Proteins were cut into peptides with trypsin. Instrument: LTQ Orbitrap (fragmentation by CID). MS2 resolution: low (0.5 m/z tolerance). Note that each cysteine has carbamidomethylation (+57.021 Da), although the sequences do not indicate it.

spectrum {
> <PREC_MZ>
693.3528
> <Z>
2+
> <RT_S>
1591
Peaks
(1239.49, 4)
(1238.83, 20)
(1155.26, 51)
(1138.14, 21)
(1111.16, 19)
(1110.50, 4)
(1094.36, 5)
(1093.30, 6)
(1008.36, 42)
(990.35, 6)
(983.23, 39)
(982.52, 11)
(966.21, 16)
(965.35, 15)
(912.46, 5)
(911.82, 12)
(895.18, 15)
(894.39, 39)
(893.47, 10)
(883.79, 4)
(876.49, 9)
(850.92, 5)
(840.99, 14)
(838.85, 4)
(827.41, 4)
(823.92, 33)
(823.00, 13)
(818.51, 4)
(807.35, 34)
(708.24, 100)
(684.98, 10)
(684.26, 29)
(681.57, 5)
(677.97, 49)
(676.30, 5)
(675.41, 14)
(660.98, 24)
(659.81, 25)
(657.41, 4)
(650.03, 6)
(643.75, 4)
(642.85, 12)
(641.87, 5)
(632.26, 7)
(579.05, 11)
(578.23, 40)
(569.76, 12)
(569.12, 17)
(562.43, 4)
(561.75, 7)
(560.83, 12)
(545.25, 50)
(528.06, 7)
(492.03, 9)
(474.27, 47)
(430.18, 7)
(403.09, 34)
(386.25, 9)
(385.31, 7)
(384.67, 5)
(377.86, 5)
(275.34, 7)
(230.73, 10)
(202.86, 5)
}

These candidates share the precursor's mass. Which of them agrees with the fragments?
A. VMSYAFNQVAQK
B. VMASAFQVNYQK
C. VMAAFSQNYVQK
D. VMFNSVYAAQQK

D fits best. A count of matched b and y ions gives 7 for A, 7 for B, 7 for C and 21 for D.

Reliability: confident, 99%
Explained peaks:
403.09 y3
474.27 y4
545.25 y5
708.24 y6
807.35 y7
894.39 y8
1008.36 y9
1155.26 y10
578.23 y10++
377.86 b3
492.03 b4
677.97 b6
912.46 b8
983.23 b9
1111.16 b10
1239.49 b11
528.06 y5-NH3
990.35 y9-H2O
569.12 y10-H2O++
965.35 b9-H2O
966.21 b9-NH3
1093.30 b10-H2O
202.86 a2
684.26 prec-H2O++